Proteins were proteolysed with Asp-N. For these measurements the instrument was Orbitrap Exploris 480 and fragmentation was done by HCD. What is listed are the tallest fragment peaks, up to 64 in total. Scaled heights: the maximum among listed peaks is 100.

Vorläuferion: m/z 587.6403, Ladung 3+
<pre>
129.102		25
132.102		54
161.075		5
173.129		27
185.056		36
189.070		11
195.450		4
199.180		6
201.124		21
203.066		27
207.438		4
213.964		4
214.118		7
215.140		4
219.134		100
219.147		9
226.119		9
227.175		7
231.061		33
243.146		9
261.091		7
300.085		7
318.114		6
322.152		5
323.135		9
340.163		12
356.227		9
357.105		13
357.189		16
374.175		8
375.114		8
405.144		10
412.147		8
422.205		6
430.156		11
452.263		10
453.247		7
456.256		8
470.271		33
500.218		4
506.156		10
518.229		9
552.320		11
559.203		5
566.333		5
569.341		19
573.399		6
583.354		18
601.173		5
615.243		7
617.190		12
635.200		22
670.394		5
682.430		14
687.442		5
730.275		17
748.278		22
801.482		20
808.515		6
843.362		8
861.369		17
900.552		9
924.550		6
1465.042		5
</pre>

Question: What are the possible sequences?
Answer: DDSGMELLVNNKIISL [99%]

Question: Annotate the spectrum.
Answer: 219.134 y2 | 132.102 y1 | 470.271 internal NNKI | 231.061 b2 | 203.066 a2 | 635.200 b6 | 748.278 b7 | 201.124 y2-18 | 801.482 y7 | 861.369 b8 | 730.275 b7-18 | 357.189 internal NNK | 357.105 b4-18 | 617.190 b6-18 | 189.070 internal GM | 405.144 internal SGME | 506.156 b5 | 243.146 internal NK | 900.552 y8 | 356.227 internal NKI | 375.114 b4 | 843.362 b8-18 | 456.256 internal VNNK | 374.175 internal MEL | 300.085 b3-18 | 227.175 internal LL | 214.118 internal VN | 261.091 internal ME | 199.180 internal LL-28 | 573.399 y5 | 318.114 internal GME | 161.075 internal GM-28 | 687.442 y6